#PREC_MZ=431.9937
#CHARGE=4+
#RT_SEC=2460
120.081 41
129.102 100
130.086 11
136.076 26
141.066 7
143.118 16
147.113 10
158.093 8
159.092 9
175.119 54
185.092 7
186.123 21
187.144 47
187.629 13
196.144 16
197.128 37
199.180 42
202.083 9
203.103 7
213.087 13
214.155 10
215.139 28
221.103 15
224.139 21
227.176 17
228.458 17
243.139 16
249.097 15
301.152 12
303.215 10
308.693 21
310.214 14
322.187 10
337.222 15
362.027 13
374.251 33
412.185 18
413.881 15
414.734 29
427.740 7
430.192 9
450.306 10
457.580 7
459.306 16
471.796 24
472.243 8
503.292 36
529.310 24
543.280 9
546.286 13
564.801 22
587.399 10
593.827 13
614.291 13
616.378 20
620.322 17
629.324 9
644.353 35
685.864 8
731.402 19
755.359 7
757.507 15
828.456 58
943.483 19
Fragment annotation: 175.119 y(1) | 303.215 y(2) | 374.251 y(3) | 187.629 y(3) 2+ | 503.292 y(4) | 616.378 y(5) | 308.693 y(5) 2+ | 731.402 y(6) | 828.456 y(7) | 414.734 y(7) 2+ | 943.483 y(8) | 472.243 y(8) 2+ | 564.801 y(10) 2+ | 629.324 y(11) 2+ | 685.864 y(12) 2+ | 457.580 y(12) 3+ | 158.093 y(1)-NH3 | 620.322 y(11)-H2O 2+ | 224.139 b(2)-H2O | 337.222 b(3)-H2O | 450.306 b(4)-H2O | 546.286 b(10)-H2O 2+ | 214.155 a(2) | 427.740 p-NH3 4+ | 301.152 int. GKD | 430.192 int. EGKD
Leading candidate: QLILEGKDPDLEAKR
How sure: confident
Next best: none in contention
Mods: none
Formula: C75H129N21O25
Intensity explained: 39%
Backbone bonds with an ion: 11 of 14
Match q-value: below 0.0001
Source protein: Probable ATP-dependent RNA helicase DDX49 (DDX49, Q9Y6V7)
Protein's organism: Homo sapiens
Measured neutral mass: 1723.946 Da
Order not shown by the fragments: Q1-I3, G6-K7

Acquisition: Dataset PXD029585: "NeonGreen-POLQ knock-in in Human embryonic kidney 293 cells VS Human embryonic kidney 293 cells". Sample organism: Homo sapiens. Sample details: strain: HEK-293T; material: nuclear extract; extract: mNeonGreen-Trap immunoprecipitation. Digestion of the proteins employed trypsin. Instrument: Orbitrap Exploris 480; fragmentation: HCD.